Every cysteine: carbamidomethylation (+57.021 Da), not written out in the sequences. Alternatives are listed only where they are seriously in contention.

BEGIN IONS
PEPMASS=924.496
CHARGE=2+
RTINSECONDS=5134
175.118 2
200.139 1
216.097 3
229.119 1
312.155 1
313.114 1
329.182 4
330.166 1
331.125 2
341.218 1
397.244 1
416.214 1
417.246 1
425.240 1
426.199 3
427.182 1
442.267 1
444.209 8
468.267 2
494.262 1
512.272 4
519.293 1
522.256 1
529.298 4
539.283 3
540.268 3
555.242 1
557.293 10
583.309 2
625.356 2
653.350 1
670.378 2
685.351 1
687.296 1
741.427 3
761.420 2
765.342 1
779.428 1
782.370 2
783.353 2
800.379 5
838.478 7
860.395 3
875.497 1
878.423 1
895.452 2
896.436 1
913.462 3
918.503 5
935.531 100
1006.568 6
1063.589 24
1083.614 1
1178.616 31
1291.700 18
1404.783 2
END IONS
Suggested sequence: LDTNLIDGAPPPNILER
Probability correct: 99%
Mods: none; Bonds covered: 12 of 16; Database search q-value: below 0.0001; From protein: Uncharacterized protein (KIW84_043268, A0A9D5AUG2); Organism: Pisum sativum
Identified fragments: 175.118 [y(1)], 216.097 [int TN], 229.119 [b(2)], 312.155 [b(3)-H2O], 313.114 [int DTN-H2O], 329.182 [int TNL], 330.166 [b(3)], 331.125 [int DTN], 341.218 [int NLI], 416.214 [a(4)], 417.246 [y(3)], 426.199 [b(4)-H2O], 427.182 [b(4)-NH3], 442.267 [int TNLI], 444.209 [b(4)], 468.267 [y(8)++], 519.293 [int PPPNI], 529.298 [a(5)], 539.283 [b(5)-H2O], 540.268 [b(5)-NH3], 557.293 [b(5)], 653.350 [b(6)-NH3], 670.378 [b(6)], 741.427 [y(6)], 838.478 [y(7)], 895.452 [b(9)-H2O], 896.436 [b(9)-NH3], 913.462 [b(9)], 918.503 [y(8)-NH3], 935.531 [y(8)], 1006.568 [y(9)], 1063.589 [y(10)], 1178.616 [y(11)], 1291.700 [y(12)], 1404.783 [y(13)]

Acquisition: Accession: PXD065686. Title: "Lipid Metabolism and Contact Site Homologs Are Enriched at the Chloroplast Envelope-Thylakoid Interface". organism=Lathyrus oleraceus. Conditions of this sample: material: chloroplast membrane fraction; extract: sucrose gradient membrane fraction, in-gel tryptic digest. For digestion, trypsin was used. Which instrument? Orbitrap Eclipse.